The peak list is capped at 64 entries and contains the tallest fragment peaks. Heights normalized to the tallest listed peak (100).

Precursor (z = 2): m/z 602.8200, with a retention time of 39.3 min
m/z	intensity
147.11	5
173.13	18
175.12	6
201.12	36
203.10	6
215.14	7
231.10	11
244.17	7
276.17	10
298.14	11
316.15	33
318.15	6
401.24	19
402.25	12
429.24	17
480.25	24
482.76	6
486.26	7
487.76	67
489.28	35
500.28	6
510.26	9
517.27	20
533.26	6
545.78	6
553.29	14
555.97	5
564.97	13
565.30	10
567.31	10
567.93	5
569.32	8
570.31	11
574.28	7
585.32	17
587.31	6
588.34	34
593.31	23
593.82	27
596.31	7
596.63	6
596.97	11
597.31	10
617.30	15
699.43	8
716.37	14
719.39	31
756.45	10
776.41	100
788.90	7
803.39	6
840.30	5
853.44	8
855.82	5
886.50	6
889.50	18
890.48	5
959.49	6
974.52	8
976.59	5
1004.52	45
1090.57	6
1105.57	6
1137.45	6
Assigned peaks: y1 +R (175.12), y3 +NL (402.25), y4 +S (489.28), y5 +V (588.34), y6 +M (719.39), y7 +G (776.41), y8 +L (889.50), y9 +D (1004.52), y10 +T (1105.57), y10^2 (553.29), b2 +VT (201.12), b3 +D (316.15), b4 +L (429.24), b5 +G (486.26), b6 +M (617.30), b7 +V (716.37), b8 +S (803.39), b3-18 (298.14), a2 (173.13), a4 (401.24), precursor-18^2 (593.82)
First choice: VTDLGMVSNLR, probability 99%
Molecular formula: C50H89N15O17S
Monoisotopic mass: 1203.6282 Da
Share of listed intensity explained: 54%
Bonds covered: 9 of 10
Order not fixed by the main ion series: N9-L10

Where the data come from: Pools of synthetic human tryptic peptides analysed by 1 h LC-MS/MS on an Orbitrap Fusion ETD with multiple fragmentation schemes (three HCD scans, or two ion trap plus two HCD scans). Sample details: run type: standard. Frag. method: HCD. No biological sample was used; the peptides were synthesised.